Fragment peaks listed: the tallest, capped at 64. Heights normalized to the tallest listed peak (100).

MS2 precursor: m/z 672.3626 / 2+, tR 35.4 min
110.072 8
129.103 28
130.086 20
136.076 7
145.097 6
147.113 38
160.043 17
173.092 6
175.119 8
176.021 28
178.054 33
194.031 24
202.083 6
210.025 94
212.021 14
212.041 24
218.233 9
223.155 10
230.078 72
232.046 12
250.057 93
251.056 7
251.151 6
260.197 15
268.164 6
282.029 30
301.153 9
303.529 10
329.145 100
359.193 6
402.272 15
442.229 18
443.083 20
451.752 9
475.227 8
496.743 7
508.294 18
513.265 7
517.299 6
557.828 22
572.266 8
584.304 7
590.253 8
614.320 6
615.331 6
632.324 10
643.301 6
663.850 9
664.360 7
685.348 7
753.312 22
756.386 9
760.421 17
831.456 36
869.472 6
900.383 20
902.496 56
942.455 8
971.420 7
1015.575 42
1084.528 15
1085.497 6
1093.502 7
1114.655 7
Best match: NDVLAAKDDAAIK
Probability correct: 0.99
Modified residues: none
Molecular formula: C57H98N16O21
Explained intensity: 50%
Bonds covered: 10 of 12
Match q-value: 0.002
Protein match: Peptide ABC transporter substrate-binding protein (KB449_21935, A0ABT6TL90)
Protein positions: 164-176
Precursor neutral mass: 1342.711 Da
Identified fragments: 129.103 is y(1)-H2O; 130.086 is y(1)-NH3; 147.113 is y(1); 202.083 is a(2); 230.078 is b(2); 260.197 is y(2); 301.153 is a(3); 329.145 is b(3); 402.272 is y(4); 442.229 is b(4); 451.752 is y(9)^2; 508.294 is y(10)^2; 513.265 is b(5); 517.299 is y(5); 557.828 is y(11)^2; 584.304 is b(6); 614.320 is y(6)-H2O; 632.324 is y(6); 663.850 is precursor-NH3^2; 760.421 is y(7); 831.456 is y(8); 902.496 is y(9); 942.455 is b(9); 1015.575 is y(10); 1084.528 is b(11); 1114.655 is y(11)

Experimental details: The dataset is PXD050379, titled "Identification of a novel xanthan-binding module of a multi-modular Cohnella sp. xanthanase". Source organism: Cohnella sp. The protein sample was treated with trypsin for digestion. Instrument: Q Exactive HF; fragmentation: HCD.